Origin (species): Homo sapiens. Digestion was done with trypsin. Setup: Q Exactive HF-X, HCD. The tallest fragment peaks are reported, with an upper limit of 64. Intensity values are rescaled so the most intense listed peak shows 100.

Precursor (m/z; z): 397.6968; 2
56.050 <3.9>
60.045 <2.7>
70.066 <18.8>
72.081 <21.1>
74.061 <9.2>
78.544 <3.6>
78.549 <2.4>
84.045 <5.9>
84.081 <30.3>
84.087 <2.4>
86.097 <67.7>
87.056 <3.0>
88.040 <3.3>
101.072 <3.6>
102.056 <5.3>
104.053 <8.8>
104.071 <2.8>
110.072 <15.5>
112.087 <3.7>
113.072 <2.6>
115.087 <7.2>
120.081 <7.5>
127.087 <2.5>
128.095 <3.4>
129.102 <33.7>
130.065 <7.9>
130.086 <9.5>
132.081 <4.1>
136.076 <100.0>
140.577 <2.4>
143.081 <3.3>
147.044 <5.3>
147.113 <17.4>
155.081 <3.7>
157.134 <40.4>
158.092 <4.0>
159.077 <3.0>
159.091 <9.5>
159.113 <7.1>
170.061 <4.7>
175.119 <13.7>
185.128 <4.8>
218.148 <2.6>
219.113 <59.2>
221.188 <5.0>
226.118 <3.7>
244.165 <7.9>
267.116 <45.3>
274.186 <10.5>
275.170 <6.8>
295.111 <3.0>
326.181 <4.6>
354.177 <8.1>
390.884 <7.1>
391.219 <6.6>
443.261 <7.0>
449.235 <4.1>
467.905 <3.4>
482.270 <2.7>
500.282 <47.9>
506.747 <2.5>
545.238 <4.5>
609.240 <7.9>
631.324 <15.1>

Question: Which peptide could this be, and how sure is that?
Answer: YMGPAGAK 99%

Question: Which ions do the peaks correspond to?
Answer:
* 70.066 = imm P
* 84.081 = imm K-NH3
* 104.053 = imm M
* 129.102 = y1-H2O
* 130.086 = y1-NH3
* 136.076 = imm Y
* 147.113 = y1
* 218.148 = y2
* 226.118 = int(GPA)
* 267.116 = a2
* 275.170 = y3
* 295.111 = b2
* 443.261 = y5
* 500.282 = y6
* 631.324 = y7

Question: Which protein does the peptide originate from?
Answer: DNA mismatch repair protein Msh2 (MSH2, P43246), residues 66 to 73.